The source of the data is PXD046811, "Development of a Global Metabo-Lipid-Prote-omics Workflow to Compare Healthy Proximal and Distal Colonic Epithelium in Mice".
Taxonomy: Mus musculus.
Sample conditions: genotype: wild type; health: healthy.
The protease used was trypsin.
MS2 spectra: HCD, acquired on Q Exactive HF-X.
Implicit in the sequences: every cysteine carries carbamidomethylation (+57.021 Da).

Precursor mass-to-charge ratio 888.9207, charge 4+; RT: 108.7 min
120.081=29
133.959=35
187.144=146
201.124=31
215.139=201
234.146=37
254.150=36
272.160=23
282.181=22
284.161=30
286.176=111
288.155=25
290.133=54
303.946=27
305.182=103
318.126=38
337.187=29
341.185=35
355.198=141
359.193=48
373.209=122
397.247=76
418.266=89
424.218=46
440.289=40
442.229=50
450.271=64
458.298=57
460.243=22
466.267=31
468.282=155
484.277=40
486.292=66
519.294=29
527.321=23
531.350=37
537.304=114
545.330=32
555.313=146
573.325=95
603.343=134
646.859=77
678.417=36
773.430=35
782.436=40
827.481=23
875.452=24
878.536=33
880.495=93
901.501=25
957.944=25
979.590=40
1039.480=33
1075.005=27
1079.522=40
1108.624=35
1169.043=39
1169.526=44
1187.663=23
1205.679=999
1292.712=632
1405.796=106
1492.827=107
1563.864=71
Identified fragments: 827.481 is y7; 957.944 is y16(2+); 1039.480 is y17(2+) +Y; 1075.005 is y18(2+) +A; 1169.043 is y20(2+) +GM; 318.126 is b2 +MW; 290.133 is a2; 120.081 is imm(F)
Interpretation: MWPLAFGSGVGLGMAYSNCQHDFQAPYLLHGK, 60% / something else, 40%
Neutral mass: 3551.654 Da
Likely co-fragmented peptide: TLASLSPETSLFIIASK, charge 2, m/z 889.50; its peaks: 215.139 is b2; 234.146 is y2; 286.176 is b3; 305.182 is y3; 373.209 is b4; 418.266 is y4; 486.292 is b5; 531.350 is y5; 573.325 is b6; 678.417 is y6; 878.536 is y8; 979.590 is y9; 1108.624 is y10; 1205.679 is y11; 1292.712 is y12; 1405.796 is y13; 1492.827 is y14; 1563.864 is y15